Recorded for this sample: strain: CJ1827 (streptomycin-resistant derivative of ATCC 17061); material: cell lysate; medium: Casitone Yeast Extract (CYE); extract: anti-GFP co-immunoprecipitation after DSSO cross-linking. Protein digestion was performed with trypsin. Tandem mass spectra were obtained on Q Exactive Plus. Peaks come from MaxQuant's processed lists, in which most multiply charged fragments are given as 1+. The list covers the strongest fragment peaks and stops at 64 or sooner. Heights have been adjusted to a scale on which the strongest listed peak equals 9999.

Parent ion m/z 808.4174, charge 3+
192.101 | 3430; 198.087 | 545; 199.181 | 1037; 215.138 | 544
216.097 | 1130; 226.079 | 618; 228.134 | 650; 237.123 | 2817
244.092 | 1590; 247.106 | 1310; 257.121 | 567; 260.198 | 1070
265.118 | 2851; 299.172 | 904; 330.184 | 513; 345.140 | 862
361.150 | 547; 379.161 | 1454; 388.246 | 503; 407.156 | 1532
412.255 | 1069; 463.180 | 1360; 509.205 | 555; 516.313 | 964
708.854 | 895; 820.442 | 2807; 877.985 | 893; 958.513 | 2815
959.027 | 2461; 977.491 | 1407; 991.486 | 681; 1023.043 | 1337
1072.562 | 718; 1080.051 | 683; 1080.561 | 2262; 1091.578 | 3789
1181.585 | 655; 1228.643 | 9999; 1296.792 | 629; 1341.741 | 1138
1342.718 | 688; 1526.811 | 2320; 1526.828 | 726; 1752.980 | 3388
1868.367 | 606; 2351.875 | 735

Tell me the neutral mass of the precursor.
Applying (m/z − 1.00728) × 3 yields 2422.230 Da.

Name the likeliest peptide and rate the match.
1. YTNEYILNAIHSNFNLQQIK, 99%

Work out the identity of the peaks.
{"int TN-H2O": 198.087, "int TN": 216.097, "int LN": 228.134, "a2": 237.123, "int NE": 244.092, "b2-H2O": 247.106, "y2": 260.198, "b2": 265.118, "int LNA": 299.172, "int TNE": 345.140, "b3-H2O": 361.150, "b3": 379.161, "int NEY": 407.156, "int ILNA": 412.255, "y4": 516.313, "y14++": 820.442, "y16++": 958.513, "y17++": 1023.043, "y18++": 1080.051, "y9": 1091.578, "y10": 1228.643, "y11": 1341.741, "y13": 1526.811, "y15": 1752.980}

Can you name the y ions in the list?
y2, y4, y9, y10, y11, y13, y14, y15, y16, y17 and y18.

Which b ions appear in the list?
b2 and b3.